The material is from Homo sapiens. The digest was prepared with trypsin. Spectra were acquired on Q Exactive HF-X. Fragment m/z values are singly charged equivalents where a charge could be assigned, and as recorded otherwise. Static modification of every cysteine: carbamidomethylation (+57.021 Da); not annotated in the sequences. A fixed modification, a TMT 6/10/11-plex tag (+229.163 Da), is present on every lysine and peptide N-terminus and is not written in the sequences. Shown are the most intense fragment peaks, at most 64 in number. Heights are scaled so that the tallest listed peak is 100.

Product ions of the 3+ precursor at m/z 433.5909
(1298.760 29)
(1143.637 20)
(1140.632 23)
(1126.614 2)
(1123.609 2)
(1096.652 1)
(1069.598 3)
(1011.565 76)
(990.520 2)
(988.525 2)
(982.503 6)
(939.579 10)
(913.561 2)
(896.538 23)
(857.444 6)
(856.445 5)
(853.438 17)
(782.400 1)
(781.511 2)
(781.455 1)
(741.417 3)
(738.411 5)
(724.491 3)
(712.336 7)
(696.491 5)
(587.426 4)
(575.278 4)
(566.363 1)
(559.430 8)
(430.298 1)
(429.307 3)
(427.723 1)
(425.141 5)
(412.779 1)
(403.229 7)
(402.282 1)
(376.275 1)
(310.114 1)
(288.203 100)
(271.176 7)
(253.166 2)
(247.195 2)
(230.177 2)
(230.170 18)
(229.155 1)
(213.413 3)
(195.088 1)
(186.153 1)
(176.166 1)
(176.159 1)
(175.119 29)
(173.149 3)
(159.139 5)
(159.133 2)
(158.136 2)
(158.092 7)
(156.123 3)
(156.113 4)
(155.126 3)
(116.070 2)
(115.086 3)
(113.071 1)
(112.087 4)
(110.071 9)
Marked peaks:
y1 175.12
y2 288.20
y3 403.23
y5 575.28
y6 712.34
b1 587.43
b2 724.49
b3 781.51
b4 896.54
b5 1011.57
y1-NH3 158.09
y2-NH3 271.18
a1 559.43
a2 696.49
parent 1298.76
HG internal 195.09
HGD internal 310.11
HGDD internal 425.14
H immonium 110.07
R-NH3 immonium 112.09
cleaved tag 230.17
Hits:
  KHGDDLR - 99%
Calculated monoisotopic mass: 1297.7508 Da; Precursor mass error: +0.0 ppm; Share of listed intensity explained: 68%; Backbone bonds with an ion: 6 of 6; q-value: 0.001; Observed mass: 1297.751 Da; Peptide ends: one end was not made by the enzyme